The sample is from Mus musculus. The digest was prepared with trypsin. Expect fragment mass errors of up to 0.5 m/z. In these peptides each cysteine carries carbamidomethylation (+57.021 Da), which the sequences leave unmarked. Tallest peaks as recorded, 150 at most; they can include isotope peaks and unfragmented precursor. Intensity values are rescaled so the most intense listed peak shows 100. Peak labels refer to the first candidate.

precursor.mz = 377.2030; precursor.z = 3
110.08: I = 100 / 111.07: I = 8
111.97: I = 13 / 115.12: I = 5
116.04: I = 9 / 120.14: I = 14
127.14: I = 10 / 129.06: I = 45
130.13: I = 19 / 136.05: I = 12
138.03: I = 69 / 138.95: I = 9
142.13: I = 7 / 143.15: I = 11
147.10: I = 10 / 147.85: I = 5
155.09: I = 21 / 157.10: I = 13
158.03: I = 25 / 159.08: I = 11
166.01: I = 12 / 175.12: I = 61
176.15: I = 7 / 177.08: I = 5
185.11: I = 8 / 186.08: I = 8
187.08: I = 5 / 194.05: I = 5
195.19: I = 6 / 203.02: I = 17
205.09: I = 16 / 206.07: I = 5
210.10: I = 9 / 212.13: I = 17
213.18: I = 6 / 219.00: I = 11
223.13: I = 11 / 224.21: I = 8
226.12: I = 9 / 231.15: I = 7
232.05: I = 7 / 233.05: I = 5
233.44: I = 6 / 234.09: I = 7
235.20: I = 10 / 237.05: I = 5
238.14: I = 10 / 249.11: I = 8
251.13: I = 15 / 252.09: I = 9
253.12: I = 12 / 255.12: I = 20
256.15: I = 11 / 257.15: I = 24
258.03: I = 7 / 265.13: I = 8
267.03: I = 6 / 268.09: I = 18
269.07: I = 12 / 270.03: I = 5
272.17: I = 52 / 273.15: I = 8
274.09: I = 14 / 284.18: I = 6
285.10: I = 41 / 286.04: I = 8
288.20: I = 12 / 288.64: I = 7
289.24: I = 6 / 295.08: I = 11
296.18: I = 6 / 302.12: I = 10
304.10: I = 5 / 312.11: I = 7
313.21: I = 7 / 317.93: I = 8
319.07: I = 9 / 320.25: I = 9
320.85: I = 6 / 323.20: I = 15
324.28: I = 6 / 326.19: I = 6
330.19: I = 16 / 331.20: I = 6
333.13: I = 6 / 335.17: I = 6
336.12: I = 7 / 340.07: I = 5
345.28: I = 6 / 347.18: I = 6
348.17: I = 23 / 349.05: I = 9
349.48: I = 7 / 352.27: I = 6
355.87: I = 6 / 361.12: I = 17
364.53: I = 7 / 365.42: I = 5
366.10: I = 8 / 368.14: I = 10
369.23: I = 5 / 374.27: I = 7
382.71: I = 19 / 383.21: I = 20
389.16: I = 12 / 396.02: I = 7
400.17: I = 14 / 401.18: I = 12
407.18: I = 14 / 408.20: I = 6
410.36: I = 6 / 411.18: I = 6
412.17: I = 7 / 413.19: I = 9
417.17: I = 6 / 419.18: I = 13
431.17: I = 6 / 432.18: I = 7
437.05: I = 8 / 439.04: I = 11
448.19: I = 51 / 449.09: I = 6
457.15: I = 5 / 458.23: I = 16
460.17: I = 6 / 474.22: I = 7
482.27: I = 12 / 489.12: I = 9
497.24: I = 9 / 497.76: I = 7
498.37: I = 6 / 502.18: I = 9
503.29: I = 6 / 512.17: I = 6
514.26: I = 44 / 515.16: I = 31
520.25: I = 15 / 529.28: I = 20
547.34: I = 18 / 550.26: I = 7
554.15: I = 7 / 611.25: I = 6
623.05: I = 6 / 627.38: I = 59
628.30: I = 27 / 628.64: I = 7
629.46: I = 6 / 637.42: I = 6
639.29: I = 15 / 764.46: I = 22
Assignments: 175.12 = y1 +R | 272.17 = y2 +P | 400.17 = y3 +K | 514.26 = y4 +N | 627.38 = y5 +I | 764.46 = y6 +H | 382.71 = y6(2+) | 219.00 = b2 +AM[Oxidation] | 366.10 = b3 +F | 157.10 = y1-H2O | 255.12 = y2-NH3 | 348.17 = b3-H2O | 110.08 = imm. H | 120.14 = imm. F | 628.30 = y5 M+1
Assignment: AM[Oxidation]FHINKPR
Posterior probability: 99%
Modified residues: oxidation on M2; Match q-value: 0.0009; Taxon: Mus musculus; Neutral mass: 1128.587 Da; Order not shown by the fragments: A1-M2